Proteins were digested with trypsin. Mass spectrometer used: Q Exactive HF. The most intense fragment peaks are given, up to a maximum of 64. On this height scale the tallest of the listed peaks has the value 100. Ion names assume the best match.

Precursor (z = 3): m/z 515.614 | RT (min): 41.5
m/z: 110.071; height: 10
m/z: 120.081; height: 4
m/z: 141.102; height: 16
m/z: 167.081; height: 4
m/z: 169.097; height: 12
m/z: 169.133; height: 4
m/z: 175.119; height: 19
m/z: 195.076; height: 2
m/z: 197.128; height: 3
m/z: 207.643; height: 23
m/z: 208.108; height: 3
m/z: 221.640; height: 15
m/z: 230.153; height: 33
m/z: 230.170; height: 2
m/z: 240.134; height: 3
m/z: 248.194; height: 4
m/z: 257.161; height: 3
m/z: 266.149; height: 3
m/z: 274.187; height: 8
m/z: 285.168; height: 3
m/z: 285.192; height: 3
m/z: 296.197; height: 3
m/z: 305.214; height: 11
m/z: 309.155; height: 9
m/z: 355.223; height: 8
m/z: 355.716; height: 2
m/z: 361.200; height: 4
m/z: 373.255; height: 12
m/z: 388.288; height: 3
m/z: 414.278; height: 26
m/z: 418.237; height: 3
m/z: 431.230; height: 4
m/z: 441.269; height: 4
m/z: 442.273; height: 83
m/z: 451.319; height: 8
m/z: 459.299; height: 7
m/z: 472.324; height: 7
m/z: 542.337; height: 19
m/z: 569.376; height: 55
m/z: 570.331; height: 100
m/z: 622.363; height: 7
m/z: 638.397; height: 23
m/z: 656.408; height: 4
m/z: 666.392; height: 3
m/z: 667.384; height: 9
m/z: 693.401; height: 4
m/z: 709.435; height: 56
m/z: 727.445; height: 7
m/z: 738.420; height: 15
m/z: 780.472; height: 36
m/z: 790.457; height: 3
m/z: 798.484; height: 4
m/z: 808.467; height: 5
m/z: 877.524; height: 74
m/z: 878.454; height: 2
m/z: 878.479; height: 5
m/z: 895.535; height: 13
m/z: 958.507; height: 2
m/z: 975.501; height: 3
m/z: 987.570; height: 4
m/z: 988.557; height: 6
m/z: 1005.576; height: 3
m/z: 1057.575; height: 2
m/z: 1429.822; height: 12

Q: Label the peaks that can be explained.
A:
175.119 y_1 +R
274.187 y_2 +V
373.255 y_3 +V
472.324 y_4 +V
569.376 y_5 +P
285.192 y_5++
878.454 y_8 +AAS(ph)
975.501 y_9 +P
442.273 b_1 +(tmtpro)-H
221.640 b_1++
570.331 b_2 +Q
667.384 b_3 +P
738.420 b_4 +A
257.161 y_2-NH3
638.397 y_6-H3PO4
709.435 y_7-H3PO4
355.223 y_7-H3PO4++
780.472 y_8-H3PO4
877.524 y_9-H3PO4
1005.576 y_10-H3PO4
361.200 b_4-NH3++
878.479 b_6-H3PO4
414.278 a_1
542.337 a_2
141.102 PA-CO internal
169.097 PA internal
169.133 PV-CO internal
197.128 PV internal
240.134 PAA internal
296.197 PVV internal
110.071 H immonium
305.214 whole tag

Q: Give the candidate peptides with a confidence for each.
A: (tmtpro)-HQPAAS(ph)PVVVR 99%

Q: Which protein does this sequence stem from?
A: Myelin-associated oligodendrocyte basic protein (Mobp, Q63327), residues 80 to 90.

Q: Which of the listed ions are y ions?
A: y1, y2, y3, y4, y5, y8 and y9.

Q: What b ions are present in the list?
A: b1, b2, b3 and b4.